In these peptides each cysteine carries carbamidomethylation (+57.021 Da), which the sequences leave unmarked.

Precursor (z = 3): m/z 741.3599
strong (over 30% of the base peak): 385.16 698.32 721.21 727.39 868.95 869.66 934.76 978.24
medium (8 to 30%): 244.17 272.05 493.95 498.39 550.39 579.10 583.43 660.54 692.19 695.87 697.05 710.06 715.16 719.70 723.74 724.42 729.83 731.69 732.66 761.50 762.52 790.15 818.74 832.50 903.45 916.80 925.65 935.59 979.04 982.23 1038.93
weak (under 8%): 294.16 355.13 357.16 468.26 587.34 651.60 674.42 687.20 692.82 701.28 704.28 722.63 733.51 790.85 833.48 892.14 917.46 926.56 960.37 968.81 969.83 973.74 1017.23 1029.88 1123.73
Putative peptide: (+43.01)-SHSMTGWRIGYAAGSEDIIK, good
Modified residues: carbamylation on the N-terminus | Formula: C96H148N28O31S | Calculated monoisotopic mass: 2221.0586 Da | Share of listed intensity explained: 47% | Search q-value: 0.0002 | Protein: Aspartate aminotransferase (aspB, P53001) | Location: 238-257 | Precursor neutral mass: 2221.058 Da | Residues the ladder does not order: W7-R8, G10-Y11, S15-I18
Annotated peaks:
  978.24 y18^2
  698.32 y19^3
  934.76 y17^2
  868.95 y16^2
  818.74 y15^2
  925.65 b17^2 or y17-H2O^2
  832.50 y8
  982.23 b18^2
  761.50 y7
  695.87 b12^2
  660.54 b11^2
  790.15 y14^2
  731.69 b13^2
  903.45 y9
  493.95 b8^2
  1038.93 b19^2
  550.39 b9^2
  579.10 b10^2 or b16^3
  762.52 y7 iso1
  355.13 b3
  833.48 y8 iso1
  468.26 b4-H2O
  1123.73 y11
  294.16 b5^2
  587.34 b5
  704.28 y6

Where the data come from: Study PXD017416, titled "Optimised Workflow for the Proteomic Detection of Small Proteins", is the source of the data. Material from Bacillus subtilis subsp. subtilis str. 168 was analysed. Conditions of this sample: strain: 168 trp+; material: cells; extract: Lys-C digest; method: LTQ Orbitrap Elite, CID. The spectra were recorded with CID fragmentation. MS2 resolution: low (0.5 m/z tolerance).